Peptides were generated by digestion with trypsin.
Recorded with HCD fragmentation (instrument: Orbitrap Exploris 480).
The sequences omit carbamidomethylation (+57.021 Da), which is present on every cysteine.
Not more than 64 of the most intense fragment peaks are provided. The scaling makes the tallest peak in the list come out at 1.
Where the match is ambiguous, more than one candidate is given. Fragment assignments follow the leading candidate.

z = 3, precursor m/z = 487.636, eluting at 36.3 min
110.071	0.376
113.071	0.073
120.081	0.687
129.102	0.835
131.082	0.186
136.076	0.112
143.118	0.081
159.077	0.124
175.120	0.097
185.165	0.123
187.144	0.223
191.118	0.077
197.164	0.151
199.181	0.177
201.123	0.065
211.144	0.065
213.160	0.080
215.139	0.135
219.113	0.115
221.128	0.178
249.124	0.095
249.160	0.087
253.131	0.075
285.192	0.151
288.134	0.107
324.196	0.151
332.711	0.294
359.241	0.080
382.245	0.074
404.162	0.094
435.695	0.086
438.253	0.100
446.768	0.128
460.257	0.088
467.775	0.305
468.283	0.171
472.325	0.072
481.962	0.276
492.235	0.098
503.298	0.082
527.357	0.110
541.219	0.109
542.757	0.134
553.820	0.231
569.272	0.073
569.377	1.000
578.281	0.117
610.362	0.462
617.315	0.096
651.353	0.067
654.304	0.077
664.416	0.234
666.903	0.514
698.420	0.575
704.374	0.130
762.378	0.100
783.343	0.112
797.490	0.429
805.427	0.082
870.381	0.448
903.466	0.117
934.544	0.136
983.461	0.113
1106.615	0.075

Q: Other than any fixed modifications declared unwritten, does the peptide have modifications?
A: No modification to report.

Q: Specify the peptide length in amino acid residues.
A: 13 amino acid residues.

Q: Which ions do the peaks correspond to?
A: 110.071 = imm. H; 175.120 = y1; 187.144 = internal IT-CO; 211.144 = internal PL; 215.139 = internal IT; 285.192 = y5(2+); 324.196 = b6-NH3(2+); 332.711 = b6(2+); 359.241 = y3; 382.245 = b7(2+); 438.253 = b8-NH3(2+); 446.768 = b8(2+); 467.775 = y8(2+); 472.325 = y4; 481.962 = prec-NH3(3+); 503.298 = y9(2+); 527.357 = b5; 553.820 = y10(2+); 569.377 = y5; 610.362 = y11(2+); 664.416 = b6; 666.903 = y12(2+); 698.420 = y6; 797.490 = y7; 934.544 = y8

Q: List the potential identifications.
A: KLITAHVEPLLAR 99%

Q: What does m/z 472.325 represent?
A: The peak at m/z 472.325 comes from y4, that is, the last 4 residues (LLAR), charge 1+.